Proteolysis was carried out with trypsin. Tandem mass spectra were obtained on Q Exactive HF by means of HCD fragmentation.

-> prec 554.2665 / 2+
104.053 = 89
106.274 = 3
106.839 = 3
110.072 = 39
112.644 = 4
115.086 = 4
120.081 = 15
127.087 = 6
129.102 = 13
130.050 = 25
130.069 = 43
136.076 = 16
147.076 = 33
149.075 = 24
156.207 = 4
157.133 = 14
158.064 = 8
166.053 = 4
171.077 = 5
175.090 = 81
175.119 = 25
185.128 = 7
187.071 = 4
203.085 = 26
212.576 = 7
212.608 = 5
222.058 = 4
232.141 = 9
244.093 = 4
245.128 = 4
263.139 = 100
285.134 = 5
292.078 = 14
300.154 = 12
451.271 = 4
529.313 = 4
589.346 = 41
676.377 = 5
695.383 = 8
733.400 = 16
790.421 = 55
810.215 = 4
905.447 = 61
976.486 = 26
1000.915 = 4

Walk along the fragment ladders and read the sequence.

The precursor appears at m/z 554.2665 with charge 2+; its neutral mass is 1106.518 Da.

y series read C-terminus first; origin at water plus a proton (19.018):
y1 175.119: +156.101 = R
y2 232.141: +57.022 = G
y? 589.346: +357.205 = a gap that this step does not resolve
y? 676.377: +87.031 = S
y? 733.400: +57.023 = G
y? 790.421: +57.021 = G
y? 905.447: +115.026 = D
y? 976.486: +71.039 = A
Spacing between the final y ion and MH+: 131.04 = M

Result: MADGGS[gap 357.205]GR, incomplete where a mass is shown.

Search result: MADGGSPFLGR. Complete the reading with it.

357.205 = PFL (calculated 357.205)
Peptide mass: 1106.518 Da (calculated).

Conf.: 0.99
Peak identities:
104.053  immonium M
120.081  immonium F
175.090  a2
175.119  y1
187.071  internal AD
203.085  b2
232.141  y2
244.093  internal ADG
245.128  internal PF
589.346  y5
676.377  y6
733.400  y7
790.421  y8
905.447  y9
976.486  y10